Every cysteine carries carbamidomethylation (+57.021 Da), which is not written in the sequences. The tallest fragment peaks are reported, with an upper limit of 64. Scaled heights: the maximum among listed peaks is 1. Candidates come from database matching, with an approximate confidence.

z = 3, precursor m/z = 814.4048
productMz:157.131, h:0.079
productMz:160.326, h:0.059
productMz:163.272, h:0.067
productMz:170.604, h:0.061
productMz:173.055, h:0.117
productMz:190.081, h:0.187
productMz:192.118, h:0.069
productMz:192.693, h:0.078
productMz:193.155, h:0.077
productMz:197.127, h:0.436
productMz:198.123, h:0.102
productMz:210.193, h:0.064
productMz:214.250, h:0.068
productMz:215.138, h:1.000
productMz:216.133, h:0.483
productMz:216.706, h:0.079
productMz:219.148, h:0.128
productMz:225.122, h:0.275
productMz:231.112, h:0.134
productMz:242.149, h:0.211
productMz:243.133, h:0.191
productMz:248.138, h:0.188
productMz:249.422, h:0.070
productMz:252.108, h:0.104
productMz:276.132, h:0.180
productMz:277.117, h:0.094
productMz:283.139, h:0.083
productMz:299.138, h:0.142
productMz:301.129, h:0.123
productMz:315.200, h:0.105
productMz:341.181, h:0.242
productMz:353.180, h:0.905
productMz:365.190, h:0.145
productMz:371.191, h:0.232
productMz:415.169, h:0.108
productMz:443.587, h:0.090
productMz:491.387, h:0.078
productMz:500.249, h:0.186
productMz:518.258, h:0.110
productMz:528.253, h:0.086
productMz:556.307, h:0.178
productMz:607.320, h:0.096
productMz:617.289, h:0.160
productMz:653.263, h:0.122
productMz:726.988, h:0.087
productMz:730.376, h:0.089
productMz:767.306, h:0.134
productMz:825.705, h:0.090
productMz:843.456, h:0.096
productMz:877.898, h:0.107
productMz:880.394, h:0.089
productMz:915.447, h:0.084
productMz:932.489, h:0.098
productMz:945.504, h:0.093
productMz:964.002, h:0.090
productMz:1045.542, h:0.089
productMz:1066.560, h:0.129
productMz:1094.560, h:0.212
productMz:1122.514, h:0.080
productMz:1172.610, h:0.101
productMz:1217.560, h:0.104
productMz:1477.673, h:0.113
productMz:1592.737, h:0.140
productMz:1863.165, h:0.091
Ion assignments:
  173.055 y2-NH3
  190.081 y2
  215.138 a2
  225.122 b2-H2O
  243.133 b2
  315.200 int(VSK)
  341.181 int(KPD)
  353.180 b3-H2O
  365.190 int(LNH)
  371.191 b3
  415.169 int(NHY)
  500.249 b4-H2O
  518.258 b4
  528.253 int(LNHY)
  617.289 int(PDKFE)
  653.263 y5
  730.376 int(PDKFEI)
  767.306 y6
  880.394 y7
  1122.514 y9
  1592.737 y13-NH3
Assignment: ELQFVSKPDKFEILNHYYGN (90%)
Elemental formula: C114H165N27O33
Theoretical neutral mass: 2440.2063 Da
Explained intensity: 47%
Bond coverage: 8 of 19
Organism: Flavobacterium johnsoniae
Precursor neutral mass: 2440.193 Da
Residues whose order the peaks leave open: E1-L2, V5-F11, E12-I13, H16-Y18, G19-N20

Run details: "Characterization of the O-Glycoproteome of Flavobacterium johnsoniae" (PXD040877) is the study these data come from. Species: Flavobacterium johnsoniae UW101. The sample: strain: UW101; material: soluble fraction; extract: SDS-PAGE gel bands, trypsin digest. Enzymatic digestion was performed using trypsin. Note that the instrument was Orbitrap Fusion Lumos.